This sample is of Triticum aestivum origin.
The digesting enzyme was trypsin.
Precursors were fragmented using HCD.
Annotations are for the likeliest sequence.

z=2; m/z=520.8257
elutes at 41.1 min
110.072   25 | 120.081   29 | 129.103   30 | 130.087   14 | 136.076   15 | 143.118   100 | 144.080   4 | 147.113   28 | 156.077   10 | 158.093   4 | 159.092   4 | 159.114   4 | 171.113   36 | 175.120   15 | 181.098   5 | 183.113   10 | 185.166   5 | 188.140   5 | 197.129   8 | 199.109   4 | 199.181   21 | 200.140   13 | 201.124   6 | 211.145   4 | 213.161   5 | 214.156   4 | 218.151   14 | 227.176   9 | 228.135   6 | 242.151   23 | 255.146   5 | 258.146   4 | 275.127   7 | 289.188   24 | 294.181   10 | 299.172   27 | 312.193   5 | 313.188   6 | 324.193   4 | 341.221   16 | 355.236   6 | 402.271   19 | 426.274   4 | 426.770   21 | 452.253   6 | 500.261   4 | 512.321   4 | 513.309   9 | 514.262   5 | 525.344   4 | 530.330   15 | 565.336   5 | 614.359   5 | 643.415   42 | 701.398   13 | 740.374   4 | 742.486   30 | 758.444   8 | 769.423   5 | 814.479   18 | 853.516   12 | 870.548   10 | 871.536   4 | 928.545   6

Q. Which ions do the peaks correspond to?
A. 147.11 y1 +K; 218.15 y2 +A; 289.19 y3 +A; 402.27 y4 +I; 530.33 y5 +Q; 643.42 y6 +L; 742.49 y7 +V; 870.55 y8 +Q; 171.11 b2 +GL; 299.17 b3 +Q; 129.10 y1-H2O; 130.09 y1-NH3; 200.14 y2-H2O; 201.12 y2-NH3; 513.31 y5-NH3; 853.52 y8-NH3; 143.12 a2; 185.17 internal VL-CO; 213.16 internal VL; 214.16 internal LQ-CO; 228.14 internal QV; 242.15 internal LQ; 313.19 internal QIA; 341.22 internal LQV; 355.24 internal LQI; 426.27 internal LQIA

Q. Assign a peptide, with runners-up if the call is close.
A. GLQVLQIAAK
Confidence: almost certain